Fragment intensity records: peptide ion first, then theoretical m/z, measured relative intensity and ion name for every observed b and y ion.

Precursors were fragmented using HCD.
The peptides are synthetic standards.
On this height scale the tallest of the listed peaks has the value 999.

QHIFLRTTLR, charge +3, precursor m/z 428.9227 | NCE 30
mz:175.119 ab:102 y1
mz:266.125 ab:15 b2
mz:288.203 ab:16 y2
mz:323.703 ab:42 y5^2
mz:380.245 ab:108 y6^2
mz:453.780 ab:687 y7^2
mz:490.298 ab:85 y4
mz:510.322 ab:999 y8^2
mz:555.825 ab:13 b9^2
mz:578.851 ab:111 y9^2

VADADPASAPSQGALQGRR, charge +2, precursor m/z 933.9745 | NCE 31
mz:171.113 ab:5 b2
mz:175.119 ab:29 y1
mz:286.140 ab:10 b3
mz:472.204 ab:12 b5
mz:535.297 ab:10 y10^2
mz:570.815 ab:12 y11^2
mz:614.331 ab:5 y12^2
mz:640.294 ab:4 b7
mz:698.376 ab:999 y14^2
mz:755.890 ab:4 y15^2
mz:791.408 ab:113 y16^2
mz:798.363 ab:5 b9
mz:848.922 ab:4 y17^2
mz:1069.586 ab:18 y10

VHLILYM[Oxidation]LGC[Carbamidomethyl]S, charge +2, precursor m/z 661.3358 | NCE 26
mz:106.050 ab:24 y1
mz:237.135 ab:203 b2
mz:266.081 ab:744 y2
mz:323.102 ab:295 y3
mz:350.219 ab:322 b3
mz:370.229 ab:30 b6^2
mz:436.186 ab:311 y4
mz:443.746 ab:612 b7^2
mz:463.303 ab:347 b4
mz:500.288 ab:239 b8^2
mz:528.799 ab:428 b9^2
mz:576.387 ab:430 b5
mz:583.221 ab:271 y5
mz:608.815 ab:187 b10^2
mz:739.450 ab:603 b6
mz:746.285 ab:231 y6
mz:859.369 ab:119 y7
mz:886.486 ab:999 b7
mz:972.453 ab:25 y8
mz:999.570 ab:577 b8
mz:1056.591 ab:947 b9
mz:1085.537 ab:37 y9
mz:1216.622 ab:46 b10

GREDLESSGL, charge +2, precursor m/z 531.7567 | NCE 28
mz:132.102 ab:544 y1
mz:189.123 ab:871 y2
mz:214.130 ab:18 b2
mz:276.155 ab:237 y3
mz:286.145 ab:16 b5^2
mz:350.667 ab:69 b6^2
mz:363.187 ab:118 y4
mz:394.183 ab:55 b7^2
mz:458.199 ab:144 b4
mz:466.209 ab:44 b9^2
mz:492.230 ab:19 y5
mz:571.283 ab:270 b5
mz:700.326 ab:864 b6
mz:787.358 ab:587 b7
mz:849.384 ab:33 y8
mz:874.390 ab:873 b8
mz:931.412 ab:999 b9